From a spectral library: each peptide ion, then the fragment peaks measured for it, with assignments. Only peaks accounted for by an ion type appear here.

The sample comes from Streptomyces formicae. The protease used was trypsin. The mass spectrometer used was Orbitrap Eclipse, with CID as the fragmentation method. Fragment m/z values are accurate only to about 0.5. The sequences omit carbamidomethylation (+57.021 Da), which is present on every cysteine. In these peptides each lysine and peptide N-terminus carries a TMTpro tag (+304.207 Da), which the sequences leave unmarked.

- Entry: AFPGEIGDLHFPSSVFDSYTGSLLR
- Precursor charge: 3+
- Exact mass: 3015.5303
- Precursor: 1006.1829
376.06 | 0.094 (b1)
523.27 | 0.259 (b2)
671.36 | 0.836 (b10^2)
745.30 | 0.523 (b11^2)
806.29 | 0.239 (b5)
838.82 | 0.145 (y15^2)
896.48 | 0.297 (y8)
897.38 | 0.080 (y8 iso1)
906.84 | 0.083 (y16^2)
930.39 | 0.083 (b15^2)
963.97 | 0.299 (y17^2)
1091.56 | 0.603 (b8)
1092.53 | 0.284 (b8 iso1)
1105.03 | 0.096 (b18^2)
1106.45 | 0.146 (y20^2)
1158.47 | 0.134 (y10)
1204.64 | 0.516 (b9)
1205.61 | 0.346 (b9 iso1)
1422.15 | 0.174 (b24^2)
1431.63 | 0.260 (y13)
1528.70 | 1.000 (y14)
1675.76 | 0.174 (y15)
1676.61 | 0.210 (y15 iso1)
Reliability: 0.99